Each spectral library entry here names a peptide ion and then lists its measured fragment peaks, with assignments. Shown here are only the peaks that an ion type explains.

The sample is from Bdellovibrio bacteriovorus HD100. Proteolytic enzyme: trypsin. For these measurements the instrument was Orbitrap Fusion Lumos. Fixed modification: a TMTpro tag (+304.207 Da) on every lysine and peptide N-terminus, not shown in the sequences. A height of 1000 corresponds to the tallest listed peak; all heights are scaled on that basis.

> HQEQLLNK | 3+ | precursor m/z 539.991
> 285.670 350 = b2++
> 305.214 240 = whole tag
> 350.191 366 = b3++
> 405.707 183 = b4-NH3++
> 414.219 1000 = b4++
> 414.276 136 = a1+
> 442.273 364 = b1+
> 451.319 538 = y1+
> 565.361 198 = y2+
> 570.332 141 = b2+
> 678.445 210 = y3+
> 699.375 206 = b3+
Confidence: 0.99

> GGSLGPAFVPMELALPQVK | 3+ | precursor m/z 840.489
> 120.080 117 = F immonium
> 201.105 64 = int(PM-CO)
> 226.117 83 = int(PQ)
> 229.099 110 = int(PM)
> 325.186 31 = int(PQV)
> 358.141 384 = int(PME)
> 379.740 30 = y4-NH3++
> 388.252 153 = y4++
> 451.318 287 = y1+
> 471.225 198 = int(PMEL)
> 506.288 61 = b3+
> 542.261 134 = int(PMELA)
> 550.386 234 = y2+
> 601.361 46 = b4-H2O+
> 619.372 133 = b4+
> 655.345 35 = int(PMELAL)
> 661.420 41 = y3-NH3+
> 676.393 305 = b5+
> 678.441 61 = y3+
> 775.496 1000 = y4+
> 816.486 43 = a7+
> 844.482 351 = b7+
> 888.582 88 = y5+
> 959.618 45 = y6+
> 963.551 81 = a8+
> 991.549 391 = b8+
> 1062.624 55 = a9+
> 1090.617 693 = b9+
Confidence: 0.99

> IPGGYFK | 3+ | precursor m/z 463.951
> 120.080 491 = F immonium
> 136.075 455 = Y immonium
> 212.102 55 = int(PGG)
> 299.697 61 = y2++
> 305.213 165 = whole tag
> 390.303 229 = a1+
> 418.298 909 = b1+
> 451.319 1000 = y1+
> 572.372 83 = b3+
> 598.387 410 = y2+
> 601.397 36 = a4+
> 629.392 443 = b4+
> 761.455 19 = y3+
> 764.461 80 = a5+
> 792.455 111 = b5+
> 875.494 22 = y5+
Confidence: 0.99

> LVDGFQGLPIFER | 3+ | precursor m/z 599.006
> 120.081 529 = F immonium
> 175.119 96 = y1+
> 183.149 159 = int(LP-CO)
> 211.144 94 = int(LP)
> 277.118 48 = int(FE)
> 304.162 46 = y2+
> 305.215 61 = whole tag
> 331.187 131 = y5++
> 358.212 46 = int(PIF)
> 390.304 129 = a1+
> 418.298 382 = b1+
> 434.203 50 = y3-NH3+
> 451.228 205 = y3+
> 517.367 183 = b2+
> 564.313 96 = y4+
> 632.392 245 = b3+
> 644.341 66 = y5-NH3+
> 661.365 1000 = y5+
> 689.415 800 = b4+
> 774.450 70 = y6+
> 808.487 107 = a5+
> 818.473 52 = b5-H2O+
> 831.473 369 = y7+
> 836.484 236 = b5+
> 959.531 113 = y8+
> 1021.571 195 = b7+
Confidence: 0.99

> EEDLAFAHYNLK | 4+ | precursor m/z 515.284
> 110.071 252 = H immonium
> 120.080 194 = F immonium
> 209.103 118 = int(AH)
> 301.128 61 = int(HY)
> 305.215 78 = whole tag
> 356.170 153 = int(FAH)
> 372.164 87 = int(AHY)
> 427.206 66 = int(AFAH)
> 434.256 226 = b1+
> 451.319 428 = y1+
> 481.274 54 = y5-NH3++
> 489.787 217 = y5++
> 563.300 211 = b2+
> 564.403 147 = y2+
> 598.839 64 = y7++
> 634.358 194 = y8++
> 678.325 1000 = b3+
> 678.439 259 = y3+
> 791.407 78 = b4+
> 841.508 204 = y4+
Confidence: 0.99

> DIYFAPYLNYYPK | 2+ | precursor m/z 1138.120
> 233.128 37 = int(PY-CO)
> 261.122 52 = int(PY)
> 305.214 53 = whole tag
> 374.206 34 = int(PYL)
> 420.241 380 = b1+
> 451.320 114 = y1+
> 488.250 63 = int(PYLN)
> 505.330 36 = a2+
> 533.325 234 = b2+
> 548.372 1000 = y2+
> 651.311 66 = int(PYLNY)
> 668.396 53 = a3+
> 696.388 404 = b3+
> 711.435 185 = y3+
> 815.460 115 = a4+
> 843.456 347 = b4+
> 874.496 58 = y4+
> 875.495 60 = y4+ iso1
> 886.501 58 = a5+
> 914.494 507 = b5+
> 988.541 64 = y5+
> 1101.627 34 = y6+
> 1174.612 77 = b7+
> 1344.721 41 = y8-NH3+
> 1361.750 55 = y8+
Confidence: 0.99